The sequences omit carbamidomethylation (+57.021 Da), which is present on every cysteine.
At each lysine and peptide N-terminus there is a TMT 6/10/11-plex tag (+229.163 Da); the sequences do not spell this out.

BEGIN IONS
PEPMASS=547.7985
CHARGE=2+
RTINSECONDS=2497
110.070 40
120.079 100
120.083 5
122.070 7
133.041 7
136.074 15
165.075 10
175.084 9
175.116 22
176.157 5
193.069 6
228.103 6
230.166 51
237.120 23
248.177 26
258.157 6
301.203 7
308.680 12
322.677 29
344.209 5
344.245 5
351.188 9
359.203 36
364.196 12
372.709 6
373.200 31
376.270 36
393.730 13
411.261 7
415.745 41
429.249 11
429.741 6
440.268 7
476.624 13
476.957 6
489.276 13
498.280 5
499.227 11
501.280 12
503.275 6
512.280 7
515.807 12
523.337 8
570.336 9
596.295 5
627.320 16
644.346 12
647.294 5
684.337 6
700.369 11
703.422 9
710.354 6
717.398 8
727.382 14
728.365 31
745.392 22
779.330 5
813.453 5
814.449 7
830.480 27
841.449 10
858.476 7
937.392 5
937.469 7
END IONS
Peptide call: REETIFA, probability 0.75; alternatively something else, probability 0.25
Observed mass: 1093.582 Da
Assignments: {"imm(F)": 120.079, "intact tag": 230.166, "y2+": 237.120, "b4-H2O++": 364.196, "b4++": 373.200, "b5++": 429.741, "b2-NH3+": 498.280, "b6++": 503.275, "b3-NH3+": 627.320, "b3+": 644.346, "a4+": 717.398, "b4-H2O+": 727.382, "b4-NH3+": 728.365, "b4+": 745.392, "a5+": 830.480, "b5-NH3+": 841.449, "b5+": 858.476}

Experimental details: Sample: Mus musculus. Enzyme used for proteolysis: trypsin. How were the spectra acquired? On Orbitrap Exploris 240, using HCD.